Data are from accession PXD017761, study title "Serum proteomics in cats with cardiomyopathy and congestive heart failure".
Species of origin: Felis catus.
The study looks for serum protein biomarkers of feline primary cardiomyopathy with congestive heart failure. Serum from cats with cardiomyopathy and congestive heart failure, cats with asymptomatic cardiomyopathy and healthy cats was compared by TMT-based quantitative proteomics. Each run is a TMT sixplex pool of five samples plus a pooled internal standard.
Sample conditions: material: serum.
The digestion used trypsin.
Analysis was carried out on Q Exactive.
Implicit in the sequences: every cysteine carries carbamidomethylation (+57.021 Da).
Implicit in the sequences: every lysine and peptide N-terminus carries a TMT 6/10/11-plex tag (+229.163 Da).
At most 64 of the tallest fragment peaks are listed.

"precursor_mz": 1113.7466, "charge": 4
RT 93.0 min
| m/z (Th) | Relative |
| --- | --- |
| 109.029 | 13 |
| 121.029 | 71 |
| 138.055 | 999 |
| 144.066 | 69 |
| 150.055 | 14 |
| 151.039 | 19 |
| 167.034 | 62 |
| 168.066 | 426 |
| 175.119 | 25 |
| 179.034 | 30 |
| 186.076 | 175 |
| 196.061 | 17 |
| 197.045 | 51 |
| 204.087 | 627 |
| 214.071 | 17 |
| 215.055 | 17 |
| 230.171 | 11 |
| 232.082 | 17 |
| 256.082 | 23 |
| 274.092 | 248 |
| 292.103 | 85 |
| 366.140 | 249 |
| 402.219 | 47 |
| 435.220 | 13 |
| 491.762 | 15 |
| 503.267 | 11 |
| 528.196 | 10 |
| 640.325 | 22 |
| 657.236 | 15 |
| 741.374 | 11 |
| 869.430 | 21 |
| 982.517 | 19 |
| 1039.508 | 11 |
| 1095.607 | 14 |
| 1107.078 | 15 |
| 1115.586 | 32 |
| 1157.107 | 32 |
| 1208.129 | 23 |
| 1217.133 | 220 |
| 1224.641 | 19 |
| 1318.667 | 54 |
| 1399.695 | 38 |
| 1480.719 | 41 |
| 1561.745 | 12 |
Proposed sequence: GDTHTQILEGLGFNLTER carrying about 2222 Da of N-glycan of unsettled composition
How sure: 0.90
Identified fragments: 175.119 y1 | 402.219 b2 | 503.267 b3 | 640.325 b4 | 741.374 b5 | 869.430 b6 | 435.220 b6++ | 982.517 b7 | 491.762 b7++ | 1095.607 b8 | 1224.641 b9 | 138.055 HexNAc fragment oxonium | 144.066 HexNAc fragment oxonium | 168.066 HexNAc-2H2O oxonium | 186.076 HexNAc-H2O oxonium | 204.087 HexNAc oxonium | 274.092 NeuAc-H2O oxonium | 292.103 NeuAc oxonium | 366.140 HexHexNAc oxonium | 528.196 Hex2HexNAc oxonium | 657.236 HexHexNAcNeuAc oxonium | 1115.586 Y0++ | 1217.133 Y1++ | 1318.667 Y2++ | 1399.695 Y3++ | 1480.719 Y4++ | 1561.745 Y5++ | 230.171 tag ion